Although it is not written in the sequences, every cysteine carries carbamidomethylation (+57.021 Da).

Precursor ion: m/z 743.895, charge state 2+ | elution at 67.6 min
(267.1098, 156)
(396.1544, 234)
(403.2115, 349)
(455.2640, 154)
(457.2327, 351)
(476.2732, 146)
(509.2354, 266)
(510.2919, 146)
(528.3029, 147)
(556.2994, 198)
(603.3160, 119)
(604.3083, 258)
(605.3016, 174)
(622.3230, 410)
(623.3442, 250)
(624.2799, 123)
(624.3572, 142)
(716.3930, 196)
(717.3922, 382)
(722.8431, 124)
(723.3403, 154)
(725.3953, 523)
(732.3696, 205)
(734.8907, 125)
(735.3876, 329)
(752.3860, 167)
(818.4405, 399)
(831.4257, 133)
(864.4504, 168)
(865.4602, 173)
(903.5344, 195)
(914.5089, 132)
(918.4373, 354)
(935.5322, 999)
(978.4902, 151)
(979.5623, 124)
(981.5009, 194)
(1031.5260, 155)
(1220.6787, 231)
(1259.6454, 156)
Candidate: HEEILLEFESLK
Probability correct: 99%
Also possible: none in contention
Elemental formula: C68H107N15O22
Intensity explained: 37%
Bond coverage: 7 of 11
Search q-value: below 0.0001
Annotation:
(267.1098, 156) [b_2]
(396.1544, 234) [b_3]
(403.2115, 349) [unassigned]
(455.2640, 154) [unassigned]
(457.2327, 351) [unassigned]
(476.2732, 146) [y_4]
(509.2354, 266) [b_4]
(510.2919, 146) [unassigned]
(528.3029, 147) [unassigned]
(556.2994, 198) [unassigned]
(603.3160, 119) [unassigned]
(604.3083, 258) [b_5-H2O]
(605.3016, 174) [b_10-H2O 2+]
(622.3230, 410) [b_5]
(623.3442, 250) [y_5]
(624.2799, 123) [unassigned]
(624.3572, 142) [unassigned]
(716.3930, 196) [unassigned]
(717.3922, 382) [b_6-H2O]
(722.8431, 124) [unassigned]
(723.3403, 154) [unassigned]
(725.3953, 523) [unassigned]
(732.3696, 205) [unassigned]
(734.8907, 125) [precursor-H2O 2+]
(735.3876, 329) [precursor-NH3 2+]
(752.3860, 167) [y_6]
(818.4405, 399) [unassigned]
(831.4257, 133) [unassigned]
(864.4504, 168) [b_7]
(865.4602, 173) [y_7]
(903.5344, 195) [unassigned]
(914.5089, 132) [unassigned]
(918.4373, 354) [unassigned]
(935.5322, 999) [unassigned]
(978.4902, 151) [unassigned]
(979.5623, 124) [unassigned]
(981.5009, 194) [unassigned]
(1031.5260, 155) [unassigned]
(1220.6787, 231) [y_10]
(1259.6454, 156) [unassigned]

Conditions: Sample from Adineta vaga. The sample: material: whole animal soluble protein extract. The protein sample was treated with trypsin for digestion. The data come from timsTOF Pro.